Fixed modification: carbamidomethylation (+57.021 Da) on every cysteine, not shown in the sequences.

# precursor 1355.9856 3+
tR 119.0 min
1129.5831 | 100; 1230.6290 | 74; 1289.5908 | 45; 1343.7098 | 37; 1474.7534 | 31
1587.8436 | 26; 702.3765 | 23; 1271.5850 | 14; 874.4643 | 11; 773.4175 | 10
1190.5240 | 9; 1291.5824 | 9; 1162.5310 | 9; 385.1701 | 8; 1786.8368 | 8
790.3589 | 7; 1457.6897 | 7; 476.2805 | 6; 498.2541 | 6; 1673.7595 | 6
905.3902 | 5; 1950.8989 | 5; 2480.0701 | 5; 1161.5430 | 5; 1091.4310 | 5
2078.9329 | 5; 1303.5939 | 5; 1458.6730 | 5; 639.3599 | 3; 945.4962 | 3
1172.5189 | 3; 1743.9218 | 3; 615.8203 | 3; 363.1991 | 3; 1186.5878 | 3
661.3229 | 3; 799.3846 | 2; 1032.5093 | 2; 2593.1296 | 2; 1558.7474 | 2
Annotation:
y3 +TSR 363.20
y4 +I 476.28
y6 +PE 702.38
y7 +A 773.42
y8 +T 874.46
y9 +A 945.50
y11 +PS 1129.58
y12 +T 1230.63
y12++ 615.82
y13 +I 1343.71
y14 +M 1474.75
y15 +L 1587.84
y17 +GV 1743.92
b6 639.36
b7 +C 799.38
b11 1161.54
b12 +Q 1289.59
b14 +PA 1457.69
b15 +T 1558.75
b16 +D 1673.76
b17 +I 1786.84
b19 +YE 2078.93
b22++ +DEG 1190.52
y37-H2O++ 1950.90
b12-H2O 1271.59
internal PATD 385.17
internal PATDI 498.25
Possible identities:
1. FVVGHVCSSSTQPATDIYEDEGVLMITPSATAPEITSR | very strong
Elemental formula: C175H277N45O62S2; Calculated mass: 4064.9347 Da; Precursor error: +0.1 ppm; Bonds covered: 22 of 37; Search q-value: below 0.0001; Source protein: Leucine-, isoleucine-, valine-, threonine-, and alanine-binding protein (braC, P21175); Precursor neutral mass: 4064.935 Da; Order not fixed by the main ion series: F1-V6, S8-T11, P13-A14, Y18-E19, D20-E21, P28-S29, P33-E34, T36-R38

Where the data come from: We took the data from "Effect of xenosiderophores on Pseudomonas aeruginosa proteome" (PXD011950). This sample is of Pseudomonas aeruginosa PAO1 origin. Recorded for this sample: strain: PAO1; material: cell lysate; medium: iron-starvation medium. Proteolytic enzyme: trypsin. The instrument used was Q Exactive.